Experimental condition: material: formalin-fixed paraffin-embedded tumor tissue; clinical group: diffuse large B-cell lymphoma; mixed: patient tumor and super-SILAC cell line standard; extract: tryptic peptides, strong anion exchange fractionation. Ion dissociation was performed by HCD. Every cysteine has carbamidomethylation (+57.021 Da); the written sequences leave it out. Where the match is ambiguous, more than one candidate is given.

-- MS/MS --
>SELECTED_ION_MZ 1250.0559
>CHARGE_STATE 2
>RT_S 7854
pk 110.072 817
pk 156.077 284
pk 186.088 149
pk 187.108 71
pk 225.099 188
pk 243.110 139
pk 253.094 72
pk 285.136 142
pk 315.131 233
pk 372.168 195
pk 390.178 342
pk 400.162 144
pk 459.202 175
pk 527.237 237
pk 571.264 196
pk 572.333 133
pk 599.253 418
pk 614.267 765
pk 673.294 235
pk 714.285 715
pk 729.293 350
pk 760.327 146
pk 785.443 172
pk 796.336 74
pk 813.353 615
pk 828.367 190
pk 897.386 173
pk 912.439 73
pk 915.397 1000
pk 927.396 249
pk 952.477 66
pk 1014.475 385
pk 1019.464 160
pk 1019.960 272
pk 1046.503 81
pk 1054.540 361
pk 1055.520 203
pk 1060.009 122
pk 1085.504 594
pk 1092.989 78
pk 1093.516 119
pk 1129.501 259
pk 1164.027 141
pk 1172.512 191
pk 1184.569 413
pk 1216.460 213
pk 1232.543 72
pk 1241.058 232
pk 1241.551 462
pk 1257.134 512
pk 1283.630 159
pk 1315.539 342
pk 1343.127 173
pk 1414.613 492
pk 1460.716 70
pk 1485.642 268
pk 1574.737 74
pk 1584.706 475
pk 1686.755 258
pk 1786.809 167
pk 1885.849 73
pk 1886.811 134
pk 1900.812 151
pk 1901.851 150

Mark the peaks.
y8+ 915.397; imm(H) 110.072; y5+ 614.267; b6+ 714.285; b7+ 813.353; y10+ 1085.504; b12+ 1414.613; b14+ 1584.706; precursor-NH3++ 1241.551; b5+ 599.253; y11+ 1184.569; y9+ 1014.475; y6+ 729.293; b11+ 1315.539; y3+ 390.178; y1+ 156.077; y18++ M+1 1019.960; b13+ 1485.642; y15+ 1686.755; b8+ 927.396; y4+ 527.237; b3+ 315.131; precursor-H2O++ 1241.058; b10+ 1216.460; a5+ 571.264; y3-H2O+ 372.168; b21++ 1172.512; y7+ 828.367; y2-H2O+ 225.099; int(SHFS) 459.202; y8-H2O+ 897.386; y18++ 1019.464; y12+ 1283.630; b2+ 186.088; int(FHD) 400.162; int(FH) 285.136; b21-NH3++ 1164.027; y2+ 243.110; y19++ 1092.989; b7-NH3+ 796.336; b17+ 1885.849; int(HD) 253.094; int(VS) 187.108

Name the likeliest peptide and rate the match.
ANEFHDVNCEVVAVSVDSHFSH 99%

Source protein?
Thioredoxin-dependent peroxide reductase, mitochondrial (PRDX3, P30048), residues 119 to 140.

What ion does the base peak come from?
Identity of m/z 915.397: y8+ - the last 8 residues (SVDSHFSH), charge 1+.